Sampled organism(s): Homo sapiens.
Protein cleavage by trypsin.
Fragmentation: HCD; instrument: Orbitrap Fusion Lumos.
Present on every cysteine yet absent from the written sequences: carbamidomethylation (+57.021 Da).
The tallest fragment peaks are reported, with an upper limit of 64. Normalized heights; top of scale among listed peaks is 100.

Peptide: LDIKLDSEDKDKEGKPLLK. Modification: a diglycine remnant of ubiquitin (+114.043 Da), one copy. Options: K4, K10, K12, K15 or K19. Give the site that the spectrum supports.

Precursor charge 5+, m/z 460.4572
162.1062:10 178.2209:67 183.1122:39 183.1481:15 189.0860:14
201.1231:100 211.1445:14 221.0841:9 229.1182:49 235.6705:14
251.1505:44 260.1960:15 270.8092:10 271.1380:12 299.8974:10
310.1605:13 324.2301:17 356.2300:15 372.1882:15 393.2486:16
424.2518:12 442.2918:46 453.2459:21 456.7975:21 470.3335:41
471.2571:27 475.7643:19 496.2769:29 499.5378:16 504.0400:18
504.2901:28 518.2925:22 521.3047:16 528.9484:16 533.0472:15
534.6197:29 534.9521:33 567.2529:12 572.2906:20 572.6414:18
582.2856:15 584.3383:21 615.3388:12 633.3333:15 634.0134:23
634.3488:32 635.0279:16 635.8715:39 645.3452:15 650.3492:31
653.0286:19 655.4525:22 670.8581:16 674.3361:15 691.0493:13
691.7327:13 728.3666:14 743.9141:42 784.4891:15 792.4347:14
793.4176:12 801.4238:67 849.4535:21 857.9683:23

The residue carrying it is K4: LDIK[GG]LDSEDKDKEGKPLLK. K4 accounts for y11(2+) at 635.8715, y13(2+) at 743.9141 and y14(2+) at 801.4238, which K10 cannot do. Ion(s) y11(2+) at 635.8715, y13(2+) at 743.9141 and y14(2+) at 801.4238: match for K4, no match for K12. For y11(2+) at 635.8715, y13(2+) at 743.9141 and y14(2+) at 801.4238, K4 gives a match and placement on K15 gives none.

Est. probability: 99%
Ions assigned: PL-CO internal at 183.1481, a2 at 201.1231, PL internal at 211.1445, b2 at 229.1182, y4(2+) at 235.6705, y2 at 260.1960, PLL internal at 324.2301, IK[GG] internal at 356.2300, y11(3+) at 424.2518, y8(2+) at 456.7975, y4 at 470.3335, DIK[GG] internal at 471.2571, y13(3+) at 496.2769, y14(3+) at 534.6197, y14(3+) 13C at 534.9521, b4 at 584.3383, y11(2+) at 635.8715, y16(3+) at 653.0286, y6 at 655.4525, y13(2+) at 743.9141, y7 at 784.4891, y14(2+) at 801.4238, y15-NH3(2+) at 849.4535, y15(2+) at 857.9683